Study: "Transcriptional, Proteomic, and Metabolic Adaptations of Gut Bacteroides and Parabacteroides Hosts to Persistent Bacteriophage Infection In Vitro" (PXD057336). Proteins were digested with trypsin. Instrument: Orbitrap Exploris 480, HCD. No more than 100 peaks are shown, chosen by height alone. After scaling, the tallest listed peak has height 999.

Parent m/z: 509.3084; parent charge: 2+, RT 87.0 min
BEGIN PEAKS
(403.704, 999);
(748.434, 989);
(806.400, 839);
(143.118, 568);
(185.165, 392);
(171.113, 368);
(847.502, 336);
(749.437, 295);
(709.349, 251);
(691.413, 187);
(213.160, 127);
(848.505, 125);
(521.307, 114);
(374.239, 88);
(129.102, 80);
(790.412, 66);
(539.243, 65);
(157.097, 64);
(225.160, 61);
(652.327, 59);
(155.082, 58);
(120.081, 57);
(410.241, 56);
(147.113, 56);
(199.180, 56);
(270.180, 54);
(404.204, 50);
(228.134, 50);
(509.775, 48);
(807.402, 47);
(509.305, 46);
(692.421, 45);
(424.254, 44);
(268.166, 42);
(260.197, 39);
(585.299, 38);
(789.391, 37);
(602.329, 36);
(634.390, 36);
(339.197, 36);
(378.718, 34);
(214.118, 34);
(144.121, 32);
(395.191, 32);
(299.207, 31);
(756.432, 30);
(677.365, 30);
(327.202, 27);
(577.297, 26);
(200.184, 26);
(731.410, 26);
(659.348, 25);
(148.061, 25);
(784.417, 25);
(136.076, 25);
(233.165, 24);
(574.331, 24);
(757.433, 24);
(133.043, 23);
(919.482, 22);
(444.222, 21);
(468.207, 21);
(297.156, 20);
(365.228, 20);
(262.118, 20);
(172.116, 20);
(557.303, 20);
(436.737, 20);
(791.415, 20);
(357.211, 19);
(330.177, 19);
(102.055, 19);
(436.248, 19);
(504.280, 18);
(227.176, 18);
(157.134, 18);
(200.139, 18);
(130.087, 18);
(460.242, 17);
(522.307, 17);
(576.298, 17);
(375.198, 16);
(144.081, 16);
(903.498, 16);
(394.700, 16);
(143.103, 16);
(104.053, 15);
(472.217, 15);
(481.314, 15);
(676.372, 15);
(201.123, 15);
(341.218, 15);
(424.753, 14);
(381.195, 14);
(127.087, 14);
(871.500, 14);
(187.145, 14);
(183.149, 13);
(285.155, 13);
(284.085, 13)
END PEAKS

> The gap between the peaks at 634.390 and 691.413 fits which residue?
The gap comes to 57.023. The residue that fits is glycine (G), residue mass 57.021.

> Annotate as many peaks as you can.
y1 +K 147.113; y2 +L 260.197; y3 +N 374.239; y4 +F 521.307; y5 +L 634.390; y6 +G 691.413; y7 +G 748.434; y8 +V 847.502; y8 2+ 424.254; b2 +GL 171.113; b3 +V 270.180; b4 +G 327.202; b9 871.500; y1-H2O 129.102; y1-NH3 130.087; y3-NH3 357.211; y4-NH3 504.280; y7-NH3 731.410; a2 143.118; a4 299.207; p 2+ 509.305; int(VG) 157.097; int(LV-CO) 185.165; int(NL-CO) 200.139; int(LV) 213.160; int(VGG) 214.118; int(NL) 228.134; int(FN) 262.118; immonium F 120.081; a2 isotope 144.121; b2 isotope 172.116; y8 2+ isotope 424.753; y4 isotope 522.307; y6 isotope 692.421; y7 isotope 749.437; y8 isotope 848.505

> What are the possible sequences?
GLVGGLFNLK
Estimated confidence: confident

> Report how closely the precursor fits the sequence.
The mass error is +0.4 ppm, as the calculated m/z is 509.3082.